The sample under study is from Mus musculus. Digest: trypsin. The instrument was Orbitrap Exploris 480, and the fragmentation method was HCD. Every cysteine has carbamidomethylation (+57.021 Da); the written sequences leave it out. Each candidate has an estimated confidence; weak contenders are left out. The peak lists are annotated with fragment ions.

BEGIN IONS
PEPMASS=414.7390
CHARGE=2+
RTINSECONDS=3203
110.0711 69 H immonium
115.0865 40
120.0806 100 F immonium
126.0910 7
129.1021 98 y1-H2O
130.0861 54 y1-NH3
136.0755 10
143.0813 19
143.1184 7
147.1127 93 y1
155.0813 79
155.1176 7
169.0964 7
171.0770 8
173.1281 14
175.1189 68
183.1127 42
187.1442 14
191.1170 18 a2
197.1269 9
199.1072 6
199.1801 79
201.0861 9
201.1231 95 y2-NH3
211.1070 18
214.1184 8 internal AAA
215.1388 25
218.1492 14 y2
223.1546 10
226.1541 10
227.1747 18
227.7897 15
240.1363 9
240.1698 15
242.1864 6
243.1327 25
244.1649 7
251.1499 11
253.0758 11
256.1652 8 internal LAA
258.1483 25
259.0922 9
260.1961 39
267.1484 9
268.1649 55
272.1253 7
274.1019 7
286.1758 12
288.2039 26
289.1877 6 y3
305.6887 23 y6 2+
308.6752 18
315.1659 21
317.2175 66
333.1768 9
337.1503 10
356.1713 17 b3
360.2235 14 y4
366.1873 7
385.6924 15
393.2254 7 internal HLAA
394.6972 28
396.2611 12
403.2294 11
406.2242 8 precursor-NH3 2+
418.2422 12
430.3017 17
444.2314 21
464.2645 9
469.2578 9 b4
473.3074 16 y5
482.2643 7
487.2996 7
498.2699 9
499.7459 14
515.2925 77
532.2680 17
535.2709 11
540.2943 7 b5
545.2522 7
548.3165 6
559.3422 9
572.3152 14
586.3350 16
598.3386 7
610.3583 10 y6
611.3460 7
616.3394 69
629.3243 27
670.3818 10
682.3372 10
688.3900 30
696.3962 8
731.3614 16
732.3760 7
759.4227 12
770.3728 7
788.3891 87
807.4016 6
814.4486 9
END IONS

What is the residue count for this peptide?
A total of 8 residues.

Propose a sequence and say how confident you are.
#1 AFHLAAAK	high

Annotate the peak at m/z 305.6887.
m/z 305.6887 = y6 2+; the last 6 residues (HLAAAK), charge 2+.

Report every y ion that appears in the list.
y1, y2, y3, y4, y5 and y6.

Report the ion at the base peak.
m/z 120.0806 = F immonium; the immonium ion of phenylalanine.